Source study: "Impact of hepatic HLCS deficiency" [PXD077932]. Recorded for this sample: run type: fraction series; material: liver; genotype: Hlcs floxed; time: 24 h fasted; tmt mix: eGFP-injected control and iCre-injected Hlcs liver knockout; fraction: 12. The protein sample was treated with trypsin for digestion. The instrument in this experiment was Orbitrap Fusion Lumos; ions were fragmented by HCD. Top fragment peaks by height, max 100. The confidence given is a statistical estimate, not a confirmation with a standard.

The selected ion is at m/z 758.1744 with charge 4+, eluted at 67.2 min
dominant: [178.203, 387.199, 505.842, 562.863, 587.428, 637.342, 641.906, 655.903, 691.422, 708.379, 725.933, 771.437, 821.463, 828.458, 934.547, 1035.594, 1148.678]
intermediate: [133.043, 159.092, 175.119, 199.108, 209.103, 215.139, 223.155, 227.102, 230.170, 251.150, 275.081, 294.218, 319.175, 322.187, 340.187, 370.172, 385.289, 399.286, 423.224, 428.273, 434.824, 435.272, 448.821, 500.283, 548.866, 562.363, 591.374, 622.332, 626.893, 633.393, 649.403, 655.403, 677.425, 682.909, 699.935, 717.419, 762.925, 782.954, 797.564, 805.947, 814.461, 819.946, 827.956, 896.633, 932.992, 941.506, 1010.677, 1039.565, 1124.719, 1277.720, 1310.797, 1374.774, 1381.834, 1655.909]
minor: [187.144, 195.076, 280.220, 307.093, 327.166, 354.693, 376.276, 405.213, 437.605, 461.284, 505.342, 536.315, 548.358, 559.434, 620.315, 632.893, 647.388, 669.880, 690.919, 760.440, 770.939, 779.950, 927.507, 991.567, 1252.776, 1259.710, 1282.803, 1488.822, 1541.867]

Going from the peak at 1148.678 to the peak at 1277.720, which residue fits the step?
A residue mass of 129.043, that of glutamate (E), matches the observed gap of 129.042.

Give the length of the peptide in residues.
A total of 22 residues.

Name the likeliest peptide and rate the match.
{"(+229.16)-K(+229.16)PLVNNWAC(+57.02)NPELTLIAHLPDR": "firm"}

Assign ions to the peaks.
175.119 -> y1 | 387.199 -> y3 | 500.283 -> y4 | 637.342 -> y5 | 319.175 -> y5++ | 708.379 -> y6 | 354.693 -> y6++ | 821.463 -> y7 | 934.547 -> y8 | 1035.594 -> y9 | 1148.678 -> y10 | 1277.720 -> y11 | 1374.774 -> y12 | 1488.822 -> y13 | 587.428 -> b1 | 294.218 -> b1++ | 797.564 -> b3 | 399.286 -> b3++ | 896.633 -> b4 | 448.821 -> b4++ | 1010.677 -> b5 | 505.842 -> b5++ | 1124.719 -> b6 | 562.863 -> b6++ | 1310.797 -> b7 | 655.903 -> b7++ | 1381.834 -> b8 | 691.422 -> b8++ | 1541.867 -> b9 | 771.437 -> b9++ | 1655.909 -> b10 | 828.458 -> b10++ | 941.506 -> b12++ | 370.172 -> y3-NH3 | 620.315 -> y5-NH3 | 1259.710 -> y11-H2O | 647.388 -> b7-NH3++ | 682.909 -> b8-NH3++ | 762.925 -> b9-NH3++ | 819.946 -> b10-NH3++ | 932.992 -> b12-NH3++ | 1039.565 -> b14-H2O++ | 559.434 -> a1 | 1282.803 -> a7 | 187.144 -> internal-LT-CO | 199.108 -> internal-PE-CO | 209.103 -> internal-AH | 215.139 -> internal-LT | 223.155 -> internal-HL-CO | 227.102 -> internal-PE | 251.150 -> internal-HL | 275.081 -> internal-C(+57.02)N | 322.187 -> internal-IAH | 340.187 -> internal-PEL | 435.272 -> internal-LIAH | 133.043 -> immonium C(cam) | 159.092 -> immonium W | 230.170 -> tag ion